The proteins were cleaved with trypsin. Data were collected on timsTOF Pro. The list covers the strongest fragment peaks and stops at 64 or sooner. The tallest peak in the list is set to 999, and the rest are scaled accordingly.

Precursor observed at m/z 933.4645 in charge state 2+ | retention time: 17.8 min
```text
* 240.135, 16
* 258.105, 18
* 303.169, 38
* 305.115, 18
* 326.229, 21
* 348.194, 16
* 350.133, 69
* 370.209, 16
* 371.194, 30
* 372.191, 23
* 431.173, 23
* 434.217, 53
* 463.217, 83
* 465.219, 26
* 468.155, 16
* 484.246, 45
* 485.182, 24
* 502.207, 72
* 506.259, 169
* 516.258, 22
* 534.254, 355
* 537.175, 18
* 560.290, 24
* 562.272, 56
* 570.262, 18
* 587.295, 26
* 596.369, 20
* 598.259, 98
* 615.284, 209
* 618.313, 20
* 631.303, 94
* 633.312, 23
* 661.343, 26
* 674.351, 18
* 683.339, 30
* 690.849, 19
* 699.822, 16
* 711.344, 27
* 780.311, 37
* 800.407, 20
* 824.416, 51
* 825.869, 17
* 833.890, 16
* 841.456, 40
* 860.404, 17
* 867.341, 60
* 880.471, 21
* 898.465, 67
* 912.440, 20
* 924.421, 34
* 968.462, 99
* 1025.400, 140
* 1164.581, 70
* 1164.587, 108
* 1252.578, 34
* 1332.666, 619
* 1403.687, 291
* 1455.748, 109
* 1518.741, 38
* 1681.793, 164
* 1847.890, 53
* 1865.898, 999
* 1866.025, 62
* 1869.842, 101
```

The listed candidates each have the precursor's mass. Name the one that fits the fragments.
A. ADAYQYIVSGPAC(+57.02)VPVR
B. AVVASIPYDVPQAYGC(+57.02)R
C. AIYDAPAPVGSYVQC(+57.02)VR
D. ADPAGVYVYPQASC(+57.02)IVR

Select C (AIYDAPAPVGSYVQC(+57.02)VR). b and y ions with a match: 1 for A, 0 for B, 15 for C and 0 for D.

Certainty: 0.99
Assigned peaks:
y12 1332.666
b5 534.254
a5 506.259
y15 1681.793
y8 968.462
b6 631.303
b4 463.217
y10 1164.581
YDA internal 350.133
b9 898.465
y4 562.272
y3 434.217
y6 824.416
y14 1518.741
y5 661.343
y11^2 618.313
APA internal 240.135
b3 348.194